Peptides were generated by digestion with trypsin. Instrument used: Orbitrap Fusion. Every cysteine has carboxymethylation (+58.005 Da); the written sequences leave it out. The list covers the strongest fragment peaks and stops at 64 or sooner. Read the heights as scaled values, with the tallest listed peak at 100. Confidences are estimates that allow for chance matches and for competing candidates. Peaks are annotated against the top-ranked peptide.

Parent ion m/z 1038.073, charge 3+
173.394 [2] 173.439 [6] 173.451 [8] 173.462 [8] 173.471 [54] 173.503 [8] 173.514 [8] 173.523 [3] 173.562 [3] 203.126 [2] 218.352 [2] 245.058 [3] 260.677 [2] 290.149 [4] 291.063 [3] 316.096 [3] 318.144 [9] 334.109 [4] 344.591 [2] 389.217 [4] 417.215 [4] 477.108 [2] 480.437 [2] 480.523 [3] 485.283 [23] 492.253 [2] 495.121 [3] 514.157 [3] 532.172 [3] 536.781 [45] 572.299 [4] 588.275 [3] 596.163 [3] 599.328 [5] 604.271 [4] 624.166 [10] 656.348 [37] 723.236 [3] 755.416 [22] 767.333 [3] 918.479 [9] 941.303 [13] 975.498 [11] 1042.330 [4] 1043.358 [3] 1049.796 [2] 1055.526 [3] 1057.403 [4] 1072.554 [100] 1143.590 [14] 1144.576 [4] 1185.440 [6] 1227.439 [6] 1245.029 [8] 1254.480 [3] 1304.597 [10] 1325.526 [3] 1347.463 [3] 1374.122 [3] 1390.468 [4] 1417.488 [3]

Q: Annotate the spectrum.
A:
* 485.283 = y(4)
* 599.328 = y(5) +N
* 656.348 = y(6) +G
* 755.416 = y(7) +V
* 918.479 = y(8) +Y
* 975.498 = y(9) +G
* 1072.554 = y(10) +P
* 536.781 = y(10) 2+
* 1143.590 = y(11) +A
* 572.299 = y(11) 2+
* 1304.597 = y(12) +C
* 1245.029 = y(22) 2+
* 334.109 = b(3) +CTA
* 495.121 = b(4) +C
* 624.166 = b(5) +E
* 941.303 = b(8) +PGY
* 1227.439 = b(11) +TGQ
* 1055.526 = y(10)-NH3
* 245.058 = b(2)-H2O
* 316.096 = b(3)-H2O
* 477.108 = b(4)-H2O
* 291.063 = CE internal
* 318.144 = PGY internal
* 417.215 = PGYV internal
* 588.275 = PGYVGN internal
* 604.271 = PGYTGQ internal

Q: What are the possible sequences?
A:
1. CTACEPGYTGQYCEQCAPGYVGNPNVR (confident, 99%)

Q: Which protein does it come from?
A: Basement membrane-specific heparan sulfate proteoglycan core protein (A0A481BCW8), residues 1642 to 1668; the same sequence is also encoded elsewhere (other genes: 14).

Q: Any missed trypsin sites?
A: No missed cleavages.